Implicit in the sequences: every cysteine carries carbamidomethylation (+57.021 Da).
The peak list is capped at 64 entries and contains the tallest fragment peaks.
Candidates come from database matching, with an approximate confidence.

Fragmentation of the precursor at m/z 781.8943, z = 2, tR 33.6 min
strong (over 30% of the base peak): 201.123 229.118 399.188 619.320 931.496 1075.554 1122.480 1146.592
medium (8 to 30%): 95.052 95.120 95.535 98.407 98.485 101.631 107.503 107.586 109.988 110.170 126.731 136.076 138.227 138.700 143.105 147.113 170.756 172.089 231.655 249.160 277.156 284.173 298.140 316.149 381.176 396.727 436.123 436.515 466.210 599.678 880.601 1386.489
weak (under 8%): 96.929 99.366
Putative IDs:
#1 DLSTAGSAQLFTSHK [high, 99%]
Modifications: none | Formula: C67H107N19O24 | Monoisotopic mass: 1561.7736 Da | Explained intensity: 52%
Assignments: 147.113 (y1+) | 201.123 (a2+) | 229.118 (b2+) | 284.173 (y2+) | 298.140 (b3-H2O+) | 316.149 (b3+) | 399.188 (b4-H2O+) | 619.320 (y5+) | 931.496 (y8+) | 1075.554 (y10+) | 1146.592 (y11+)

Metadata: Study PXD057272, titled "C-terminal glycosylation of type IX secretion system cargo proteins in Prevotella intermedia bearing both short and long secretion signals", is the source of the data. The biological material was derived from Prevotella intermedia ATCC 25611 = DSM 20706. Sample conditions: strain: ATCC 25611; medium: brain-heart infusion and tryptic soy broth with hemin, vitamin K and cysteine; time: 24 h growth. The sample was digested using trypsin. MS/MS acquired on Orbitrap Fusion Lumos.